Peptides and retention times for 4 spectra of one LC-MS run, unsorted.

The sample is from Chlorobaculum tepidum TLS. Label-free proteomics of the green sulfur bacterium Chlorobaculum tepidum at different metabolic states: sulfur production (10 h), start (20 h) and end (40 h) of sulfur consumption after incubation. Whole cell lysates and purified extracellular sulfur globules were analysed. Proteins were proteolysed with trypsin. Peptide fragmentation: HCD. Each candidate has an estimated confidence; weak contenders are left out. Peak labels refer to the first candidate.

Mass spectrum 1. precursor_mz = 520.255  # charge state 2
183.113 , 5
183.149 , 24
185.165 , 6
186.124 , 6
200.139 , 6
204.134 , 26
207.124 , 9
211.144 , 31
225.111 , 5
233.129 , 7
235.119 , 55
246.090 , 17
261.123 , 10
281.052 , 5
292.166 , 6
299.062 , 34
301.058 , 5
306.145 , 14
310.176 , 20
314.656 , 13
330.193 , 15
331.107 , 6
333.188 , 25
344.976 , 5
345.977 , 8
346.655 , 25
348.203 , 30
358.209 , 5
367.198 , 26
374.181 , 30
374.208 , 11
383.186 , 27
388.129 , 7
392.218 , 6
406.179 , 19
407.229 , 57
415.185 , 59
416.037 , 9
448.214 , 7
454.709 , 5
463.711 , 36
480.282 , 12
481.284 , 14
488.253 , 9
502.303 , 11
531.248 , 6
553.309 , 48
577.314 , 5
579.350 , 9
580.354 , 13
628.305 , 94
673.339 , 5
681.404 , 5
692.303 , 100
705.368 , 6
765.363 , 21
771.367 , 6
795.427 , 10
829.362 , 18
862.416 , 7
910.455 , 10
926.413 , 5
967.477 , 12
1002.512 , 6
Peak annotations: y6 692.303, y6-64 628.305, y7(2+) 415.185, y8(2+) 463.711, b2 211.144, b3 348.203, y7-64(2+) 383.186, y3 333.188, y6(2+) 346.655, a2 183.149, y7-64 765.363, y7-18(2+) 406.179, y7 829.362, b3-18 330.193, y6-64(2+) 314.656, precursor-64(2+) 488.253, y4 448.214, y8-64 862.416, y5-64 531.248, y8 926.413, y8-18(2+) 454.709
Top hit: IPHPM[Oxidation]DTGR (secure)
RT: 80.4 min

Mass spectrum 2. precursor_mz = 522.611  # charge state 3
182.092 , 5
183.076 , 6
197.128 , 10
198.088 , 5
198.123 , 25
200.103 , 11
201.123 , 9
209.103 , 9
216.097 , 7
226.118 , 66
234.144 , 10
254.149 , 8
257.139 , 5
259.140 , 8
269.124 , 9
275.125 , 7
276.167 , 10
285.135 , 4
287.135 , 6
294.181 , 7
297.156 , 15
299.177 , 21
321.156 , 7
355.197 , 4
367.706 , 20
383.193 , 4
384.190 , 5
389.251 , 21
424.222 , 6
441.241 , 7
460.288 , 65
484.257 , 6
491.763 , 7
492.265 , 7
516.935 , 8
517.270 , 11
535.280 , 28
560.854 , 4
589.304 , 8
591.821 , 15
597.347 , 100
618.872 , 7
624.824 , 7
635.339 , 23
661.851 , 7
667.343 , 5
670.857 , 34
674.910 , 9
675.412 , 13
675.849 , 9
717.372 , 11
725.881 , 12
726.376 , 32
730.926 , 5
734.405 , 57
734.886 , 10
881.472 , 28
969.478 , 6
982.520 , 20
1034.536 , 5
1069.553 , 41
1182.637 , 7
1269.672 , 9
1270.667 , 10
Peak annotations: y5 597.347, b2 226.118, y4 460.288, y6 734.405, y9 1069.553, y12(2+) 670.857, y13-17(2+) 726.376, y9(2+) 535.280, y7 881.472, a2 198.123, y11(2+) 635.339, y3 389.251, y5(2+) 299.177, y6(2+) 367.706, y8 982.520, b3 297.156, y10(2+) 591.821, y13-18(2+) 725.881, y6-17 717.372, int(QA) 200.103, precursor-17(3+) M+1 517.270, y11 M+1 1270.667, y2 276.167, y13(2+) 734.886, y11 1269.672, int(QAS-18) 269.124, int(SL) 201.123, int(HA) 209.103, precursor-17(3+) 516.935, y2-17 259.140, y7(2+) 441.241, int(HH) 275.125, y10 1182.637, y8(2+) M+1 492.265, y12-18(2+) 661.851, y8(2+) 491.763, int(QAS) 287.135, b9 969.478, b7-18 667.343, b4 384.190, int(FH-28) 257.139, int(FH) 285.135
Top hit: PQASLSTFHHALTR (secure)
RT: 135.8 min

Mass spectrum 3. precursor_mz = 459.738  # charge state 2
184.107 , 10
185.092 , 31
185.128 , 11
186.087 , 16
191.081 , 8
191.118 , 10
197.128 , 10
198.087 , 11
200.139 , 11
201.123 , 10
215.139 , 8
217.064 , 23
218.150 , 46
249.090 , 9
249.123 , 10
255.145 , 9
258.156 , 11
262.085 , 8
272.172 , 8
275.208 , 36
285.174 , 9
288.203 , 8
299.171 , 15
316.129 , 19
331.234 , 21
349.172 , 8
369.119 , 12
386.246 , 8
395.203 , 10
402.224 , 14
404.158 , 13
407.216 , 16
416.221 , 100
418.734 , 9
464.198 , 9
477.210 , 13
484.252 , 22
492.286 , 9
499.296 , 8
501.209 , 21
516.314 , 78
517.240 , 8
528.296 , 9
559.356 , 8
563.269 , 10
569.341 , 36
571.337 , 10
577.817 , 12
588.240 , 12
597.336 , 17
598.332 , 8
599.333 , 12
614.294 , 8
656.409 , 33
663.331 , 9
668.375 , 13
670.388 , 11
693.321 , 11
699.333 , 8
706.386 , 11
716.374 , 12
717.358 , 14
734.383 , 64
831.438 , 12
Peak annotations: y7(2+) 416.221, y5 516.314, y6 734.383, y2 218.150, b2 185.092, int(PW[Dioxidation]GQ) 501.209, y3 331.234, int(GQL) 299.171, y6-17 717.358, int(W[Dioxidation]GQ) 404.158, y7 831.438, b5 588.240, y2-18 200.139, y2-17 201.123, int(W[Dioxidation]GQL) 517.240, int(PW[Dioxidation]GQL) 614.294
Top hit: SPW[Dioxidation]GQLAK (probable)
RT: 63.3 min

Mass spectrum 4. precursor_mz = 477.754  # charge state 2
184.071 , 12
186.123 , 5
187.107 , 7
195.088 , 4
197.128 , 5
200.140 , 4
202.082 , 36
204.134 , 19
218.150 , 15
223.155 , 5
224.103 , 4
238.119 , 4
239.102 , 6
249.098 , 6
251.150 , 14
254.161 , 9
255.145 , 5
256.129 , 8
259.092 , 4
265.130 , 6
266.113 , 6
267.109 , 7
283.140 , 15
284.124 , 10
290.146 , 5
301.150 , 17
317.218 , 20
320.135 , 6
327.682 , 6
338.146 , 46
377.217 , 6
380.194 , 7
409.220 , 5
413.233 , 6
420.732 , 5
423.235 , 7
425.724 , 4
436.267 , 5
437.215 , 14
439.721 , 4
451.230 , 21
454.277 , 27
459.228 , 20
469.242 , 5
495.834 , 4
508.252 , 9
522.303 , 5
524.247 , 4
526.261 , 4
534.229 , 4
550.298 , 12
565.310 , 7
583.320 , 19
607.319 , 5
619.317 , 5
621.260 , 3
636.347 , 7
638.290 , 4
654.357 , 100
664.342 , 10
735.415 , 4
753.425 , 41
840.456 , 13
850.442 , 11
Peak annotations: y6 654.357, int(AEH) 338.146, y7 753.425, b2 202.082, y4 454.277, int(AEHL) 451.230, y3 317.218, y2 204.134, y5 583.320, b3 301.150, b3-18 283.140, int(VAEH) 437.215, int(HL) 251.150, y8 840.456, b2-18 184.071, b3-17 284.124, int(EH) 267.109, y5-18 565.310, y6-18 636.347, int(EHL) 380.194, y2-17 187.107, y6(2+) 327.682, int(EH-18) 249.098, y7(2+) 377.217, int(AEH-18) 320.135, y8(2+) 420.732, int(HL-28) 223.155, precursor-17(2+) 469.242, y4-18 436.267, y2-18 186.123, b6 638.290, y7-18 735.415, b6-17 621.260
Top hit: NSVAEHLGK (secure)
RT: 64.8 min